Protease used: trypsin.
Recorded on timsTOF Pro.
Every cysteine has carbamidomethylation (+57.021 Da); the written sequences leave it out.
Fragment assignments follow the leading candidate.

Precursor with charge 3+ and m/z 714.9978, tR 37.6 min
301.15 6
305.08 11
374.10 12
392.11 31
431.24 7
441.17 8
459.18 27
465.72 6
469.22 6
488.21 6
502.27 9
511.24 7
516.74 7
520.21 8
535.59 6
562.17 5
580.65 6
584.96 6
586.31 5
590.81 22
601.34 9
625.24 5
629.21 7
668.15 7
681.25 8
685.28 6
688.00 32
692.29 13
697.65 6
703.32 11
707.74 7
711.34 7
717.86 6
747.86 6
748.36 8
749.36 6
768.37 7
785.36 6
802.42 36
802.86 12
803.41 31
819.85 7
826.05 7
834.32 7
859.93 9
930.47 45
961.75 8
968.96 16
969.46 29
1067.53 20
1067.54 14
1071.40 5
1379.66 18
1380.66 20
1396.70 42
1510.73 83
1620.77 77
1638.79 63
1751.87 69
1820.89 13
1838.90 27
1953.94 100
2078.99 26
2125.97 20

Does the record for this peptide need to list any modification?
Yes, the following: acetylation on the N-terminus and oxidation on M1.

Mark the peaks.
y4 = 431.24, y5 = 502.27, y6 = 601.34, y8 = 802.42, y9 = 930.47, y10 = 1067.54, y11 2+ = 590.81, y13 = 1396.70, y14 = 1510.73, y15 = 1638.79, y16 = 1751.87, y17 = 1838.90, y18 = 1953.94, b2 = 305.08, b3 = 392.11, b7 = 834.32, y13-NH3 = 1379.66, y15-H2O = 1620.77, y17-H2O = 1820.89, y18-NH3 2+ = 968.96, b3-H2O = 374.10, int(SNV) = 301.15, int(QNSE) = 459.18, y18-NH3 2+ 13C = 969.46, y13-NH3 13C = 1380.66

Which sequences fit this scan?
  [Acetyl]-M[Oxidation]DSLQNSELHQSNVAQAGR: 0.99

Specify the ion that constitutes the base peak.
m/z 1953.94 corresponds to y18, i.e. the last 18 residues (DSLQNSELHQSNVAQAGR), charge 1+.

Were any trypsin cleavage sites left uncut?
Missed cleavages: none.

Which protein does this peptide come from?
asparaginase (lpp60, A0A1S3SNY5, Salmo salar), residues 1 to 19.

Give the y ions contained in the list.
y4, y5, y6, y8, y9, y10, y11, y13, y14, y15, y16, y17 and y18.